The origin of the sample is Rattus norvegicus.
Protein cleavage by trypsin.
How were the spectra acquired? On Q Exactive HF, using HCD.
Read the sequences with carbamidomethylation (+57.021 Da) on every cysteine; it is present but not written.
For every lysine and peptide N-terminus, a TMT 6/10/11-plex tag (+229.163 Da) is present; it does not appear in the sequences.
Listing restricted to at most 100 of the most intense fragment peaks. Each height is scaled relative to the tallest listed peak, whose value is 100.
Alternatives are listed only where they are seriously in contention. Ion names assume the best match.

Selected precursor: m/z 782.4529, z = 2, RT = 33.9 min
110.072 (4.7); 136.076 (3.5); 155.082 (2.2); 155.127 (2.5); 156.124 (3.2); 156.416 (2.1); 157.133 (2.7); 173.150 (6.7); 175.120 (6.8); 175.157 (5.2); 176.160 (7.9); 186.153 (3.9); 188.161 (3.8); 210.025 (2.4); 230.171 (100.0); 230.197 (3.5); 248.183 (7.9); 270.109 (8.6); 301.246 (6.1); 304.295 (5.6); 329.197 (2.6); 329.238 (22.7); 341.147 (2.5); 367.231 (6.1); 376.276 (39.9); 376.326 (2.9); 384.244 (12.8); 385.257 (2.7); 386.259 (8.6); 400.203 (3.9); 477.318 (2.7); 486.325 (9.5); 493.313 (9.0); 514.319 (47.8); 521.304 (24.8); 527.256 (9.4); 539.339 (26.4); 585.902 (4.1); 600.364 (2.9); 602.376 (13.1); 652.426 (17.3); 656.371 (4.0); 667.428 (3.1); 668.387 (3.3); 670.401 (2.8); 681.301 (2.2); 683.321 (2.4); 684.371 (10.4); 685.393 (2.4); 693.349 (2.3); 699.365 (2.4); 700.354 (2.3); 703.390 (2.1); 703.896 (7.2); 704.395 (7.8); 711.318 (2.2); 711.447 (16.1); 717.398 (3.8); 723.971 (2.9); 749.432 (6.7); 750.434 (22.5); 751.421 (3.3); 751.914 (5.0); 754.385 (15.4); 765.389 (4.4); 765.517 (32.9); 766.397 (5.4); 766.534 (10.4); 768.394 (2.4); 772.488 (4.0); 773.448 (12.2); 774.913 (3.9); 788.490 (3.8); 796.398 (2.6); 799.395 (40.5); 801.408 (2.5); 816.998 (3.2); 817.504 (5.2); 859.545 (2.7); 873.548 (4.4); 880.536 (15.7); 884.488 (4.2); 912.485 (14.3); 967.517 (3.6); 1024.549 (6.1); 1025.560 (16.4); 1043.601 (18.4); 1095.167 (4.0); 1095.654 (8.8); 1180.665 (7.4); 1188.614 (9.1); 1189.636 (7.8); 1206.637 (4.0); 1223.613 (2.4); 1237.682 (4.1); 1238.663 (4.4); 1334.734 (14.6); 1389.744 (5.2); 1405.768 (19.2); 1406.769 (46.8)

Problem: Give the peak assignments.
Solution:
* 230.171 = intact tag
* 799.395 = b5
* 376.276 = y1
* 765.517 = y4
* 539.339 = y2
* 521.304 = b3
* 1043.601 = y6
* 652.426 = y3
* 1025.560 = b7
* 880.536 = y5
* 912.485 = b6
* 384.244 = b2
* 773.448 = precursor-H2O^2+
* 684.371 = b4
* 1188.614 = b8
* 493.313 = a3
* 1180.665 = y7
* 110.072 = imm H
* 884.488 = a6
* 1237.682 = y8
* 656.371 = a4
* 400.203 = b5^2+
* 136.076 = imm Y

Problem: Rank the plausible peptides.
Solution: PGHYDILYK
Probability correct: 99%

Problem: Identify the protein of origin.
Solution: Ubiquitin thioesterase OTUB1 (Otub1, B2RYG6), residues 263 to 271 (not unique: other genes encoding it, 1).

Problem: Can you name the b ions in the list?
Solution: b2, b3, b4, b5, b6, b7 and b8.

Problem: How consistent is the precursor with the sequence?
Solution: That is an error of +3.2 ppm, since the calculated m/z is 782.4504.